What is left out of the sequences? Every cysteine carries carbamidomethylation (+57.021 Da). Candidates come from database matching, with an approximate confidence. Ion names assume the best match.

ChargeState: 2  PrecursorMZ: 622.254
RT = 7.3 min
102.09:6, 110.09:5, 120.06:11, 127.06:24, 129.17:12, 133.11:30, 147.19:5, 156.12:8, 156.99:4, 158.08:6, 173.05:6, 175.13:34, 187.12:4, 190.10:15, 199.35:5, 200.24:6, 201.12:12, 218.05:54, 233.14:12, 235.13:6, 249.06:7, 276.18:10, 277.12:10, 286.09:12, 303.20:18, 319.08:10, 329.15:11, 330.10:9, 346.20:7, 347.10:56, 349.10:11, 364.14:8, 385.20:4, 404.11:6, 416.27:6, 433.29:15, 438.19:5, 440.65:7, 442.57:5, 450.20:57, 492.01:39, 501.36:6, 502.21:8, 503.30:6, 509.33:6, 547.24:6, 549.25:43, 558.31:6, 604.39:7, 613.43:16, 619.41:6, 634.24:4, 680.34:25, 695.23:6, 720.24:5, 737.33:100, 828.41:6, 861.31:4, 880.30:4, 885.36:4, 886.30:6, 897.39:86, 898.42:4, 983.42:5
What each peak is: 737.33 y6, 897.39 y7, 450.20 y3, 347.10 b3, 218.05 b2, 549.25 y4, 175.13 y1, 133.11 a1, 680.34 y5, 303.20 y2, 613.43 p-H2O²⁺, 433.29 y3-NH3, 190.10 a2, 286.09 y2-NH3, 120.06 Imm-F, 329.15 b3-H2O, 319.08 a3, 695.23 b6, 158.08 y1-NH3, 880.30 y7-NH3, 898.42 y7 isotope
Match: CGECGMVFQR
Certainty: 99%
PTMs: only the fixed ones | Molecular formula: C49H78N16O16S3 | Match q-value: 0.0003 | Precursor neutral mass: 1242.493 Da | Stretches of unproven order: C1-G2

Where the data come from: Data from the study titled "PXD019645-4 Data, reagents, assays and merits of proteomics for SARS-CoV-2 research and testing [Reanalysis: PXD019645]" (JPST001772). For digestion, trypsin was used. Recorded on Orbitrap Fusion Lumos. The fragment scans are low resolution (about ±0.5 m/z).